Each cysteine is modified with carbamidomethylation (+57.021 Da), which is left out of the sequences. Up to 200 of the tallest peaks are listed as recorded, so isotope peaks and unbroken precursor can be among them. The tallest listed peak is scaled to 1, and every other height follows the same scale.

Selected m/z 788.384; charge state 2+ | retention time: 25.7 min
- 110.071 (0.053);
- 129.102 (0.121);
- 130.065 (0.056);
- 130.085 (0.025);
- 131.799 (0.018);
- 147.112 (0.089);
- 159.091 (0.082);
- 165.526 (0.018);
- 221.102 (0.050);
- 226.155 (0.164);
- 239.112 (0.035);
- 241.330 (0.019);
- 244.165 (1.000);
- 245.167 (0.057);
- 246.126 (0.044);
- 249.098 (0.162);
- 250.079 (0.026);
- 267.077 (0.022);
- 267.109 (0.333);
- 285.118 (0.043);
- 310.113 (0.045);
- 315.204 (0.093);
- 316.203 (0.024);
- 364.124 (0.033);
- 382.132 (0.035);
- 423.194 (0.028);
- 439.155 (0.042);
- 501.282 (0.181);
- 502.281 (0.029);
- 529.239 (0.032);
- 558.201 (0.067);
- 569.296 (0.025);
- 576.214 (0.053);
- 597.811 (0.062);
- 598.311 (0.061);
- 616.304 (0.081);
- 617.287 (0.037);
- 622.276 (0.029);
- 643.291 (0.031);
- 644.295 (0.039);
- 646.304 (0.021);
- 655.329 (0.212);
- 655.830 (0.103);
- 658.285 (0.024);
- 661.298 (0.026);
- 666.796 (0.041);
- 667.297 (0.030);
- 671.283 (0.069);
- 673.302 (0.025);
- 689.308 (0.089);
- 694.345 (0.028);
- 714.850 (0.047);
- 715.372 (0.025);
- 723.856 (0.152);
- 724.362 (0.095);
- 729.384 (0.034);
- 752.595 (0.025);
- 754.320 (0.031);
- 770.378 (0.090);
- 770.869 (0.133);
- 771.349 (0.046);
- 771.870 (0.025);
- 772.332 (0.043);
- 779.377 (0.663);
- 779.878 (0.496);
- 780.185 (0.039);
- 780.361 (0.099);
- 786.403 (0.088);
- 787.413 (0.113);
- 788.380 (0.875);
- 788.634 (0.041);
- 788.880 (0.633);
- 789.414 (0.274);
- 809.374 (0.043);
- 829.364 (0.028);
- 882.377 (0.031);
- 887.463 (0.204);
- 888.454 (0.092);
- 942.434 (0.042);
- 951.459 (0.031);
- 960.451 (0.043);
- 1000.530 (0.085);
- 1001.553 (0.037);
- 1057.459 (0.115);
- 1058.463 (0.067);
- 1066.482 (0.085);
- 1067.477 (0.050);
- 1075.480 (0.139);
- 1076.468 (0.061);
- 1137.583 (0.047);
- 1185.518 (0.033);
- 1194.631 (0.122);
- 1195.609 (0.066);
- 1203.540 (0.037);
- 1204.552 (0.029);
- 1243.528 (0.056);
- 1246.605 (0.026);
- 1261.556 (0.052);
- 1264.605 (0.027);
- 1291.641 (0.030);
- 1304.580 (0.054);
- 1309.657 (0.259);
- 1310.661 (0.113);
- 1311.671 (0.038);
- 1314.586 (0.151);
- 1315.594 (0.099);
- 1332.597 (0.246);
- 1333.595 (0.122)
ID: EHN(deam)GHITGIDWAPK (0.99)
Monoisotopic mass: 1574.7478 Da
Backbone bonds with an ion: 13 of 13
Protein match: Actin-related protein 2/3 complex subunit 1A (ARPC1A, Q92747)
Organism: Homo sapiens
Peak annotations:
- immonium H, 110.071
- y_1-H2O, 129.102
- y_1-NH3, 130.085
- y_1, 147.112
- immonium W, 159.091
- y_2-H2O, 226.155
- a_2, 239.112
- y_2, 244.165
- y_2 iso1, 245.167
- b_2-H2O, 249.098
- b_2, 267.109
- internal HN(deam)G, 310.113
- y_3, 315.204
- b_3-H2O, 364.124
- b_3, 382.132
- internal N(deam)GHI, 423.194
- b_4, 439.155
- y_4, 501.282
- y_4 iso1, 502.281
- b_10-H2O 2+, 529.239
- b_5-H2O, 558.201
- y_10 2+, 569.296
- b_5, 576.214
- y_11 2+, 597.811
- y_11 2+ iso1, 598.311
- y_5, 616.304
- b_11-H2O 2+, 622.276
- y_12 2+, 655.329
- y_12 2+ iso1, 655.830
- b_12-NH3 2+, 658.285
- a_6, 661.298
- b_12 2+, 666.796
- b_12 2+ iso1, 667.297
- b_6-H2O, 671.283
- b_6, 689.308
- y_13-H2O 2+, 714.850
- y_13 2+, 723.856
- y_13 2+ iso1, 724.362
- y_6, 729.384
- b_7-H2O, 772.332
- parent-H2O 2+, 779.377
- parent-H2O 2+ iso1, 779.878
- y_7, 786.403
- parent 2+, 788.380
- parent 2+ iso1, 788.880
- b_8-H2O, 829.364
- y_8, 887.463
- b_9-H2O, 942.434
- b_9, 960.451
- y_9, 1000.530
- b_10-H2O, 1057.459
- b_10-H2O iso1, 1058.463
- b_10, 1075.480
- y_10, 1137.583
- y_11, 1194.631
- b_11-H2O, 1243.528
- b_11, 1261.556
- y_12-H2O, 1291.641
- y_12, 1309.657
- y_12 iso1, 1310.661
- y_12 iso2, 1311.671
- b_12-H2O, 1314.586
- b_12-H2O iso1, 1315.594
- b_12, 1332.597
- b_12 iso1, 1333.595

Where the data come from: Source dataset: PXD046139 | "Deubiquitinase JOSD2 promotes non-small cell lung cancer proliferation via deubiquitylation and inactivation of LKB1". The sample was prepared from Homo sapiens. Recorded for this sample: material: cell lysate affinity pull-down. The protein sample was treated with trypsin for digestion. Recorded with HCD fragmentation (instrument: Q Exactive Plus).